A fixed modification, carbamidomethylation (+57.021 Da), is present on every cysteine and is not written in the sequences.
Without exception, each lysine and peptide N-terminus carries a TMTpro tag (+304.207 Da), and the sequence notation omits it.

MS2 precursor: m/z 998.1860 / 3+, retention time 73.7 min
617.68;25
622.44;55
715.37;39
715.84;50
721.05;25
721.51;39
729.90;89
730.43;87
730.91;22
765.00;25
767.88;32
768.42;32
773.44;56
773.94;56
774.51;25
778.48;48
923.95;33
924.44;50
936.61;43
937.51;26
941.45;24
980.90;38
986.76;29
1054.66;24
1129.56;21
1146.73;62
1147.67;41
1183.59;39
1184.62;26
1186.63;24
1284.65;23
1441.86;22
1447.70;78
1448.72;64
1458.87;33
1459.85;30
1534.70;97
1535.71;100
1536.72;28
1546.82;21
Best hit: EYASADIETYSPQSPLGTGVNGK
Confidence: confident, 99%
Other contenders: -
Modifications: only the fixed ones
Formula: C119[13C]14H208N28[15N]4O45
Error: +1.3 ppm
Bonds covered: 12 of 22
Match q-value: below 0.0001
From protein: Transcription elongation factor GreA (greA, A0A291QE87)
Protein's organism: Streptomyces formicae
Order taken from the database: E1-D6, P12-Q13, P15-L16, G17-T18, N21-K23
Ions assigned:
617.68;25 [y10++]
622.44;55 [y3]
715.37;39 [?]
715.84;50 [?]
721.05;25 [y12-H2O++]
721.51;39 [y4]
729.90;89 [y12++]
730.43;87 [?]
730.91;22 [?]
765.00;25 [?]
767.88;32 [b11++]
768.42;32 [?]
773.44;56 [y13++]
773.94;56 [?]
774.51;25 [?]
778.48;48 [y5]
923.95;33 [b14++]
924.44;50 [?]
936.61;43 [y7]
937.51;26 [y7 isotope]
941.45;24 [b6]
980.90;38 [?]
986.76;29 [?]
1054.66;24 [b7]
1129.56;21 [?]
1146.73;62 [y9]
1147.67;41 [y9 isotope]
1183.59;39 [b8]
1184.62;26 [b8 isotope]
1186.63;24 [?]
1284.65;23 [b9]
1441.86;22 [y12-NH3]
1447.70;78 [b10]
1448.72;64 [b10 isotope]
1458.87;33 [y12]
1459.85;30 [y12 isotope]
1534.70;97 [b11]
1535.71;100 [b11 isotope]
1536.72;28 [?]
1546.82;21 [?]

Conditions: Biological source: Streptomyces formicae. The sample: material: whole-cell biomass; medium: SFM agar; time: 5 days growth. Proteolytic enzyme: trypsin. How were the spectra acquired? On Orbitrap Eclipse, using CID. MS2 resolution: low (0.5 m/z tolerance).